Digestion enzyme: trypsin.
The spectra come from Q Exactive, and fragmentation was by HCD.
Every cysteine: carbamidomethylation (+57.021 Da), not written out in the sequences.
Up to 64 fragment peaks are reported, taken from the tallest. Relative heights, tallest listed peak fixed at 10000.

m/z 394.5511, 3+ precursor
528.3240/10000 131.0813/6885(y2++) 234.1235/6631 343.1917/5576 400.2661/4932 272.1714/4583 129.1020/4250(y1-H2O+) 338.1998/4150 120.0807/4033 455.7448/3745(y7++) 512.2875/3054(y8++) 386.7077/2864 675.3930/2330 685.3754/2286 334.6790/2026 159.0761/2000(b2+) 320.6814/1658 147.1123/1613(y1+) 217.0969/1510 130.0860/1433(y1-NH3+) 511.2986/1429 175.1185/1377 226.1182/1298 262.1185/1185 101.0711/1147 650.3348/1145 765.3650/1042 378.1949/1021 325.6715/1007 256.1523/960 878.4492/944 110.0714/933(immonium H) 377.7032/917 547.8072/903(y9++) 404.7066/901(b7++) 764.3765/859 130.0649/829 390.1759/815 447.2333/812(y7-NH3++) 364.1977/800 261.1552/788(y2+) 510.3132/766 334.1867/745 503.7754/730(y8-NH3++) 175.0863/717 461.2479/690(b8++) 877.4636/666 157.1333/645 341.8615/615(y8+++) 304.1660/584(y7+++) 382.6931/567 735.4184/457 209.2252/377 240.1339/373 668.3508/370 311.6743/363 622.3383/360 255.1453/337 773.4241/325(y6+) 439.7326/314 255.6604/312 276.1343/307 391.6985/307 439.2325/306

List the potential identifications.
SALHRENLNK
P(correct): 99%